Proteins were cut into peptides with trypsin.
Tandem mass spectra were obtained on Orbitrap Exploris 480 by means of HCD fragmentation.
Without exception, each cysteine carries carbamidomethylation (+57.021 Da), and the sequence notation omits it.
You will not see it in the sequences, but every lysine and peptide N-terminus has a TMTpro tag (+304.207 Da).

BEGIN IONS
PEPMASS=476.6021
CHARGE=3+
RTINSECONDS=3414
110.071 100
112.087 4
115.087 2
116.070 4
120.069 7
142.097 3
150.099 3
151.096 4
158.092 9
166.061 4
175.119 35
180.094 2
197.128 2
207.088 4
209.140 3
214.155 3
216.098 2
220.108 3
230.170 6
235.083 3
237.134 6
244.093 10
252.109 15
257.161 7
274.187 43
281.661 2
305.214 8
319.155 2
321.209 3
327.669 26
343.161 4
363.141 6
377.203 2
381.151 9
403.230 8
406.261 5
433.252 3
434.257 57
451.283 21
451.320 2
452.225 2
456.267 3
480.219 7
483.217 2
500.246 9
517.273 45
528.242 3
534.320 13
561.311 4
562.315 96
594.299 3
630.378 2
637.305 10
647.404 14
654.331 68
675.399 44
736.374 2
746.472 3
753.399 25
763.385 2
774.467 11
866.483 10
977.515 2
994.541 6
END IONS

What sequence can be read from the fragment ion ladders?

For precursor m/z 476.6021 and charge 3+: neutral mass 1426.784 Da.

y ladder, starting at 19.018 for water plus a proton, read from the C-terminus:
y1 175.119: +156.101 = R
y2 274.187: +99.068 = V
y3 403.230: +129.043 = E
y4 517.273: +114.043 = N
y5 654.331: +137.058 = H
y6 753.399: +99.068 = V
y7 866.483: +113.084 = L/I
y8 994.541: +128.058 = Q
End of the y ladder to MH+: 433.25 = E with the terminal +304.21

b fragments, read from the N-terminus, starting with one proton (1.007):
b1 434.257: +433.250 = E with the terminal +304.21
b2 562.315: +128.058 = Q
b3 675.399: +113.084 = L/I
b4 774.467: +99.068 = V

The spectrum matches EQLVHNEVR, whose calculated mass is 1426.785 Da. These steps cannot tell L from I.

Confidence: high, 99%
Matched peaks: 110.071 [imm H], 562.315 [b2], 654.331 [y5], 434.257 [b1], 517.273 [y4], 675.399 [b3], 274.187 [y2], 175.119 [y1], 327.669 [y5(2+)], 753.399 [y6], 252.109 [internal-HN], 647.404 [a3], 534.320 [a2], 774.467 [b4], 637.305 [y5-17], 244.093 [internal-NE], 866.483 [y7], 381.151 [internal-HNE], 158.092 [y1-17], 500.246 [y4-17], 305.214 [whole tag], 403.230 [y3], 257.161 [y2-17], 480.219 [internal-VHNE], 363.141 [internal-HNE-18], 994.541 [y8], 237.134 [internal-VH], 406.261 [a1], 343.161 [internal-NEV], 112.087 [imm R-17], 209.140 [internal-VH-28], 456.267 [b5(2+)], 746.472 [a4], 977.515 [y8-17], 216.098 [internal-NE-28], 319.155 [y5-17(2+)], 736.374 [y6-17], 377.203 [y6(2+)]